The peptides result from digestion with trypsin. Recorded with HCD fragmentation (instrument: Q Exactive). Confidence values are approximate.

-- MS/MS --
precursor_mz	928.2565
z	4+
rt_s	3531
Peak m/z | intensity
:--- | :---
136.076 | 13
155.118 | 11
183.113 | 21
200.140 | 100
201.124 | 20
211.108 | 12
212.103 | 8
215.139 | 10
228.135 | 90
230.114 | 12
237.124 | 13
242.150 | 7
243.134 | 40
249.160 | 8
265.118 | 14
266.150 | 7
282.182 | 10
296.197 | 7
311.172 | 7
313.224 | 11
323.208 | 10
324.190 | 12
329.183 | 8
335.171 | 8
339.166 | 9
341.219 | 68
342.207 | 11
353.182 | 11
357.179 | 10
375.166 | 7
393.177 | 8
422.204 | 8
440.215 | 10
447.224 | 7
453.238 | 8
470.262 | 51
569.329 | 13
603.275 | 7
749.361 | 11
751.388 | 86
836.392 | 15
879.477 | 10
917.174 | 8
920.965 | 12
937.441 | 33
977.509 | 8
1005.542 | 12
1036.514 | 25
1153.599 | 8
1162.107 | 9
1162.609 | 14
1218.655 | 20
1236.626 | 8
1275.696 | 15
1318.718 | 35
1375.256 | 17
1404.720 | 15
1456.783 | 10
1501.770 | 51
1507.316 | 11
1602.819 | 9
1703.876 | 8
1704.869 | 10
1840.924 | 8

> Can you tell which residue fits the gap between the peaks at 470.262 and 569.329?
The step is 99.067; valine (V) has residue mass 99.068 and matches it.

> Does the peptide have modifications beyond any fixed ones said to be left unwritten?
No, none.

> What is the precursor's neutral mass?
3708.997 Da, calculated as (m/z − 1.00728) × 4.

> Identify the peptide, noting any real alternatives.
  NLLEVQTYISILQQIIHTTPPASIVTSGMREEK	0.99

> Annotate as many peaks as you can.
136.076 imm. Y, 183.113 int. IS-H2O, 200.140 a2, 201.124 int. IS, 211.108 b2-NH3, 212.103 int. QT-H2O, 215.139 int. LE-CO, 228.135 b2, 230.114 int. QT, 237.124 int. TY-CO, 242.150 int. LQ, 243.134 int. LE, 265.118 int. TY, 266.150 int. PPA, 311.172 int. VQT-H2O, 313.224 a3, 323.208 b3-H2O, 324.190 b3-NH3, 329.183 int. VQT, 339.166 int. EVQ-H2O, 341.219 b3, 353.182 int. PPAS, 357.179 int. EVQ, 375.166 int. QTY-H2O, 393.177 int. QTY, 453.238 b4-NH3, 470.262 b4, 569.329 b5, 749.361 y6, 751.388 y14²⁺, 836.392 y7, 879.477 y24³⁺, 917.174 y25³⁺, 920.965 y17²⁺, 937.441 y8, 977.509 y18²⁺, 1036.514 y9, 1153.599 y21-NH3²⁺, 1162.107 y21²⁺, 1162.609 y21²⁺ 13C, 1218.655 y22²⁺, 1236.626 y11, 1318.718 y24²⁺, 1375.256 y25²⁺, 1404.720 y13, 1456.783 y26²⁺, 1501.770 y14, 1507.316 y27²⁺, 1602.819 y15, 1703.876 y16, 1704.869 y16 13C, 1840.924 y17

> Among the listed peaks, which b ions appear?
b2, b3, b4 and b5.